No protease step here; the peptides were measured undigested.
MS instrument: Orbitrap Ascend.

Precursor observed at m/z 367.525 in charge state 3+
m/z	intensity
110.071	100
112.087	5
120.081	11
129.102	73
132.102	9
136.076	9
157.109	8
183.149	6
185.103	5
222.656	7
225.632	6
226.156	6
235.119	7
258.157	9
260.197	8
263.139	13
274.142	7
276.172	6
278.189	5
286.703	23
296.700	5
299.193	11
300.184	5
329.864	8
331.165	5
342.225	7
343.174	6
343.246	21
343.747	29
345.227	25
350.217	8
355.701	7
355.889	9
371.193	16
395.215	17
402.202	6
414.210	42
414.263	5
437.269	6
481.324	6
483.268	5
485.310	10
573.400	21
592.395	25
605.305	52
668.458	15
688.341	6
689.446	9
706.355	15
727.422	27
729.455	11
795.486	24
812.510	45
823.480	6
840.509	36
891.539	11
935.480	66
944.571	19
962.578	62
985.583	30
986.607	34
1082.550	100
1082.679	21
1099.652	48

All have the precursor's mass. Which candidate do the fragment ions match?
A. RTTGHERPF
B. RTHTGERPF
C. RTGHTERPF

Final answer: B, RTHTGERPF.

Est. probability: 99%
Fragment ions: imm H (110.071); imm R-17 (112.087); imm F (120.081); b2 (258.157); y2 (263.139); internal GER (343.174); b3 (395.215); y5 (605.305); y6-18 (688.341); y6 (706.355); b8 (935.480)